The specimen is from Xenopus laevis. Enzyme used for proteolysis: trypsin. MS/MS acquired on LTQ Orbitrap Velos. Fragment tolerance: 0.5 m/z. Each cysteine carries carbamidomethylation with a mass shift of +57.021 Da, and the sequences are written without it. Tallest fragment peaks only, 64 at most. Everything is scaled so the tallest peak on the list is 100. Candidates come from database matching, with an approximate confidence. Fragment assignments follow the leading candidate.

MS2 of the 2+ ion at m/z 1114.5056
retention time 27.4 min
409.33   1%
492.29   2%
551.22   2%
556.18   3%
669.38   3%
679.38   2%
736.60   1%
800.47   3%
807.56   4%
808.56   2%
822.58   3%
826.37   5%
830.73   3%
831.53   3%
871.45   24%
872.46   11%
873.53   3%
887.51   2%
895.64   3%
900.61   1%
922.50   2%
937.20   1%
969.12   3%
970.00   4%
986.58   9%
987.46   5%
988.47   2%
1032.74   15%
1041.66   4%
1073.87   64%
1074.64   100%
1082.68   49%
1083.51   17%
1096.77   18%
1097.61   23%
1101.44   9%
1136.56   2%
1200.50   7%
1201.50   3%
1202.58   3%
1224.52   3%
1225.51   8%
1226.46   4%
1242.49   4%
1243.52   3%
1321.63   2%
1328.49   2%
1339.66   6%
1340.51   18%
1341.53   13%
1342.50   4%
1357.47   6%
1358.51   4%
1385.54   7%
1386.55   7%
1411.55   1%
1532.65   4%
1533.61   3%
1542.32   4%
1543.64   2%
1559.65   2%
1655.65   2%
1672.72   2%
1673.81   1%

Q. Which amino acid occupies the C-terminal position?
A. K, that is, lysine.

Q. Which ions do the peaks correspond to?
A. y4 at 556.18, y5 +L at 669.38, y6 +M at 800.47, y7 +A at 871.45, y8 +D at 986.58, y9 +D at 1101.44, y10 +V at 1200.50, y12 +GK at 1385.54, y13 +F at 1532.65, y15 2+ +EQ at 895.64, b10 at 1242.49, b11 +D at 1357.47, b13 +AM at 1559.65, b14 +L at 1672.72, b4-NH3 at 551.22, b6-NH3 at 826.37, b10-H2O at 1224.52, b10-NH3 at 1225.51, b11-H2O at 1339.66, b11-NH3 at 1340.51, b14-NH3 at 1655.65, y7 iso1 at 872.46, y8 iso1 at 987.46, y10 iso1 at 1201.50, b10-NH3 iso1 at 1226.46, b10 iso1 at 1243.52, b11-NH3 iso1 at 1341.53, b11 iso1 at 1358.51, y12 iso1 at 1386.55, y13 iso1 at 1533.61, b14 iso1 at 1673.81

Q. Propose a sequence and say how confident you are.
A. QYFEQFGKVDDAMLM[+15.9949]FDK
P(correct): 99%

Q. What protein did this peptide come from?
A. RNA-binding protein Musashi homolog 1 (XELAEV_18007554mg, A0A974I5H7), residues 175 to 192; it is shared, with other genes numbering 2.

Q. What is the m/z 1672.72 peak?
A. The peak at m/z 1672.72 comes from b14, that is, the first 14 residues (QYFEQFGKVDDAML), charge 1+.